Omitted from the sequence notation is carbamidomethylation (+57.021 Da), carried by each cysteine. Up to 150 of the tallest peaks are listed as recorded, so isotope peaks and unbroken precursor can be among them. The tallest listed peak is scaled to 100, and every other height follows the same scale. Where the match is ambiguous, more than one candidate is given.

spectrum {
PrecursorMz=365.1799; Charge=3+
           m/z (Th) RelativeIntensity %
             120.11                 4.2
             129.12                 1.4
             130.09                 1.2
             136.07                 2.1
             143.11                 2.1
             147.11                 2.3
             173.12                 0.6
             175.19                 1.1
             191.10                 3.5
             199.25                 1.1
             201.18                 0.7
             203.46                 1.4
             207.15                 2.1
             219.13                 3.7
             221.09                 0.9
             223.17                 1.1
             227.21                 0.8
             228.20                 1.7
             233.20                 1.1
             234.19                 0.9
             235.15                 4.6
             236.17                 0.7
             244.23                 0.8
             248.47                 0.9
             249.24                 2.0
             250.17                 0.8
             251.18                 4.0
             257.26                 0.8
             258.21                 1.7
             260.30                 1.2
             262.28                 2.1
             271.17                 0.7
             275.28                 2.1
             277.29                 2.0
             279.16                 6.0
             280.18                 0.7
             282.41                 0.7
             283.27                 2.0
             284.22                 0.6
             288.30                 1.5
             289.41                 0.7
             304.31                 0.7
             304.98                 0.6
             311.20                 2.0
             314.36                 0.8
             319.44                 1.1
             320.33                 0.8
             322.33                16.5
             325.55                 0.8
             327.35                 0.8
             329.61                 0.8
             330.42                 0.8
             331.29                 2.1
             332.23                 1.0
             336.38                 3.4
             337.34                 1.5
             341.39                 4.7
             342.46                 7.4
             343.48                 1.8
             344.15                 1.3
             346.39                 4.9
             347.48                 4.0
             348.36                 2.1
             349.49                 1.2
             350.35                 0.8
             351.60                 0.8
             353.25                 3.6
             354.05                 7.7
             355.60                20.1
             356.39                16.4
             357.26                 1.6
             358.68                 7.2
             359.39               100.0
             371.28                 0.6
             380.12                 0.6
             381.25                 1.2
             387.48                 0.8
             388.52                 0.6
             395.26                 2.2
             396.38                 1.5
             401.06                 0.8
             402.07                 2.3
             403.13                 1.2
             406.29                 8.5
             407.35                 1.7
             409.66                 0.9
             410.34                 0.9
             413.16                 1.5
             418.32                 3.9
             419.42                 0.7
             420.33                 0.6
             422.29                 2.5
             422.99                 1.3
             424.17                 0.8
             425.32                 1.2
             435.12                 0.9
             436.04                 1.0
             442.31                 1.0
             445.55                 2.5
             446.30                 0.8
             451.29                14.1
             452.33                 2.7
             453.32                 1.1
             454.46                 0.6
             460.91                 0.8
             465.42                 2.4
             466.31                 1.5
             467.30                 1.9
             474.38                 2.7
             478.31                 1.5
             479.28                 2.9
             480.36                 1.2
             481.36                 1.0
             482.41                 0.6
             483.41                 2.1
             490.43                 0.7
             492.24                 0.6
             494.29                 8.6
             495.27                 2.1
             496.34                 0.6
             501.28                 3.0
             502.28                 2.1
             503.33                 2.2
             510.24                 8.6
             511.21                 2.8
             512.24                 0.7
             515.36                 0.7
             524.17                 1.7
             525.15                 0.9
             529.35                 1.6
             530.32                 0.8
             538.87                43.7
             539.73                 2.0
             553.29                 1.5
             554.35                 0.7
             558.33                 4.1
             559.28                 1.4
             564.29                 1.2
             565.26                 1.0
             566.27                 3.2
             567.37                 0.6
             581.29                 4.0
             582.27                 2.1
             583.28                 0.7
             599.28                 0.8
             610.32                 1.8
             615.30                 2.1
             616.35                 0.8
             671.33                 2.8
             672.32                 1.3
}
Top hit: QFHAGFMQK
Certainty: 98%
Modifications: none
Monoisotopic mass: 1092.5175 Da
Share of listed intensity explained: 25%
Backbone bonds with an ion: 3 of 8
From protein: alanine transaminase (CGI_10016485, K1QAF3)
Precursor neutral mass: 1092.518 Da
Residues whose order the peaks leave open: Q1-F6
Interpreted peaks:
| m/z | ion |
|---|---|
| 147.11 | y1 |
| 275.28 | y2 |
| 406.29 | y3 |
| 359.39 | prec-H2O³⁺ |
| 120.11 | immonium F |
| 407.35 | y3 M+1 |

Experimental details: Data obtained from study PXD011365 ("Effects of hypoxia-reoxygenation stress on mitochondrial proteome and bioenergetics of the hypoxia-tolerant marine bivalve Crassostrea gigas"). Species sampled: Magallana gigas. Recorded for this sample: material: gill mitochondria; extract: phosphoprotein-enriched mitochondrial proteins. Protein digestion was performed with trypsin. Low-resolution MS/MS; allow 0.5 m/z on fragment masses.